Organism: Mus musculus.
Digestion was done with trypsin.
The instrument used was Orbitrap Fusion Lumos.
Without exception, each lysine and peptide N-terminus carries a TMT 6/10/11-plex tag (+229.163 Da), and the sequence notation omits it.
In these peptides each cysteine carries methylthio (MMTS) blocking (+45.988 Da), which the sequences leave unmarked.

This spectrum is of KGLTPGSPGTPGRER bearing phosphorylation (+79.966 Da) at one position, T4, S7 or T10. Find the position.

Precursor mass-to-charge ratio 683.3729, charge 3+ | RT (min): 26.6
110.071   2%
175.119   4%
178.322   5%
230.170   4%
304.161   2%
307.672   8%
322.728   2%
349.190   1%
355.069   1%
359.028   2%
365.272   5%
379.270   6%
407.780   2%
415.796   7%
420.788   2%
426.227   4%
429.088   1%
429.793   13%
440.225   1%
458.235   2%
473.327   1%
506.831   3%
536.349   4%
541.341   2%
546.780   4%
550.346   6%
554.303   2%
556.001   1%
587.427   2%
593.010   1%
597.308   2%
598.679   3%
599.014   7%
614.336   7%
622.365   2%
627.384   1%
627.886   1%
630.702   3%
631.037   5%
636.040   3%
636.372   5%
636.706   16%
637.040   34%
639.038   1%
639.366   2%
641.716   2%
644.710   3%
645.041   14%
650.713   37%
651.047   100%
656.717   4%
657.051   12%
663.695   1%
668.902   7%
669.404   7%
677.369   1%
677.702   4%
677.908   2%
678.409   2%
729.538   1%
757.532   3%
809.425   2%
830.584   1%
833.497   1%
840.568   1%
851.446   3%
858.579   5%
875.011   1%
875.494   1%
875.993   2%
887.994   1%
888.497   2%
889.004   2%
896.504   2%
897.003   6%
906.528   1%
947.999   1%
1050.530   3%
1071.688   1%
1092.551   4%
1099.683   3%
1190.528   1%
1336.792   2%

On the basis of b7^2 at 550.346, b9^2 at 627.384 and b7 at 1099.683, the site that fits is T10, not S7. The modification must be on T10, not on T4, to fit b4^2 at 429.793, b7^2 at 550.346 and b4 at 858.579. Localized to T10: KGLTPGSPGT(ph)PGRER.

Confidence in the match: 0.99
Assignments: p-H3PO4^3 = 650.713 | b4^2 = 429.793 | y5^2 = 307.672 | b10-H3PO4^2 isotope = 669.404 | b10-H3PO4^2 = 668.902 | y5 = 614.336 | b7^2 = 550.346 | b3^2 = 379.270 | b4 = 858.579 | y1 = 175.119 | cleaved tag = 230.170 | y8-H3PO4^2 = 426.227 | y11-H3PO4^2 = 546.780 | p-NH3^3 = 677.702 | y11-H3PO4 = 1092.551 | b3 = 757.532 | b6^2 = 506.831 | b7 = 1099.683 | y8-H3PO4 = 851.446 | y5-NH3 = 597.308 | b10-H3PO4 = 1336.792 | b1 = 587.427 | b7-H2O^2 = 541.341 | b2^2 = 322.728 | y2 = 304.161 | b4-H2O^2 = 420.788 | internal-PGRE = 440.225 | a4 = 830.584 | a7 = 1071.688 | b9^2 isotope = 627.886 | b4-H2O = 840.568 | y6-H3PO4^2 = 349.190 | a3 = 729.538 | y11 = 1190.528 | b9^2 = 627.384 | p-H2O^3 = 677.369